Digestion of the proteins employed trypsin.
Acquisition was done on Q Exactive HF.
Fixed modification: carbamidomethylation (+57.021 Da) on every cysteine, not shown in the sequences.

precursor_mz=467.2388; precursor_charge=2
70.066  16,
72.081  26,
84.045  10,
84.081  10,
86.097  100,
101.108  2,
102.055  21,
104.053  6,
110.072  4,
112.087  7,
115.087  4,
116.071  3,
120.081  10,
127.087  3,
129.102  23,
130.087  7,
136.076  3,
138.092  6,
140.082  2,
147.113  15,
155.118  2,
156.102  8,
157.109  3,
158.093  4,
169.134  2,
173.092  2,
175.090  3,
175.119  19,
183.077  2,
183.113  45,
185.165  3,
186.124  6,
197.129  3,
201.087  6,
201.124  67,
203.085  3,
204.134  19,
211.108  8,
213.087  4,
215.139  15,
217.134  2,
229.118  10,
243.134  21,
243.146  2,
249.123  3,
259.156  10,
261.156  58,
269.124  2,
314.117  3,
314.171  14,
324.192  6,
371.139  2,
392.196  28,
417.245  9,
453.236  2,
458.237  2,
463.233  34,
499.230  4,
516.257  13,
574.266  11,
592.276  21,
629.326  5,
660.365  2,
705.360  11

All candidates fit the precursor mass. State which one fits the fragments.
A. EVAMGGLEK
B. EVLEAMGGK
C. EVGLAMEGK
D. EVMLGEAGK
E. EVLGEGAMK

B

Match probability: 0.99
Matched peaks:
  86.097 Imm-L/I
  201.124 a2
  261.156 y3
  463.233 y5
  392.196 y4
  72.081 Imm-V
  129.102 y1-H2O
  102.055 a1
  243.134 int LE
  592.276 y6
  204.134 y2
  147.113 y1
  215.139 int LE-CO
  314.171 int LEA
  705.360 y7
  574.266 y6-H2O
  229.118 b2
  84.081 Imm-K-NH3
  84.045 Imm-E-H2O
  211.108 b2-H2O
  130.087 y1-NH3
  104.053 Imm-M
  201.087 int EA
  324.192 b3-H2O
  186.124 y2-H2O
  203.085 int AM
  175.090 int AM-CO
  458.237 p-H2O²⁺
  173.092 int EA-CO
  101.108 Imm-K
  243.146 y3-H2O
  183.077 int EA-H2O
  453.236 b4-H2O